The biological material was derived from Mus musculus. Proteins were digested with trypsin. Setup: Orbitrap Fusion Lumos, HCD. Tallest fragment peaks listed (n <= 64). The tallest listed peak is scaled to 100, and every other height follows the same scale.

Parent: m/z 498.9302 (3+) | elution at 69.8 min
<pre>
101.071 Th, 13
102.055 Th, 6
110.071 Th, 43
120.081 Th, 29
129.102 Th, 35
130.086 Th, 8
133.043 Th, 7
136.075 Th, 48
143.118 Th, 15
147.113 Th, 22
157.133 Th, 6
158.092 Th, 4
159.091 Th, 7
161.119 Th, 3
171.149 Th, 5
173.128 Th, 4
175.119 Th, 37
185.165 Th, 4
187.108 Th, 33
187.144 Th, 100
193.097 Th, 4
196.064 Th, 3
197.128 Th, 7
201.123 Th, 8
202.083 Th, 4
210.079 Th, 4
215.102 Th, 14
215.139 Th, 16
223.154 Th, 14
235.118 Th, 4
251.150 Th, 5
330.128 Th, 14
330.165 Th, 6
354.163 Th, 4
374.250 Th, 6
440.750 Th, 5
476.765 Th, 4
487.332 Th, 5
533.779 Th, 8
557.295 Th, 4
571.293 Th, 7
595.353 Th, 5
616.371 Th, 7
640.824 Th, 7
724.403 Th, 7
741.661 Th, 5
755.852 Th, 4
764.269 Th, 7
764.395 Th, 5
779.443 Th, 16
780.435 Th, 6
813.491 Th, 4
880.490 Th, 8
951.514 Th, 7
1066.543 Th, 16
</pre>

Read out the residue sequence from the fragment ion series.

The uncharged mass of the precursor at m/z 498.9302 (3+) is 1493.769 Da.

Stepping through the y ions from the C-terminus, beginning from water plus a proton (19.018):
y1 175.119: +156.101 = R
y3 374.250: +199.131 = a gap, perhaps A + K
y4 487.332: +113.082 = L/I
y5 616.371: +129.039 = E
y6 779.443: +163.072 = Y
y7 880.490: +101.047 = T
y8 951.514: +71.024 = A
y9 1066.543: +115.029 = D
Difference between MH+ and the last y ion: 428.23 = an unassigned stretch

Beginning at a proton (1.007), read the b ions from the N-terminus:
b2 215.139: +214.132 = a gap, perhaps L/I + T
b3 330.165: +115.026 = D

The complement of y 1066.543 lies 99.08 from b 330.165: V

Together the steps give [gap 214.132]DVDATYEL[gap 199.131]R, with each open stretch written as its mass. Leu and Ile weigh the same, so both are written L.

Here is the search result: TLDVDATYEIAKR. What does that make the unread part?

Gap 214.132 -> TL (214.132)
Gap 199.131 -> AK (199.132)
Total: 1493.773 Da calculated, 1493.769 Da from the precursor.

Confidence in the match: confident, 99%
Peak assignments:
102.055	imm E
136.075	imm Y
158.092	y1-NH3
175.119	y1
187.108	DV-CO internal
187.144	a2
197.128	b2-H2O
215.102	DV internal
215.139	b2
330.128	DVD internal
330.165	b3
374.250	y3
440.750	y7++
487.332	y4
533.779	y9++
616.371	y5
640.824	y11++
779.443	y6
880.490	y7
951.514	y8
1066.543	y9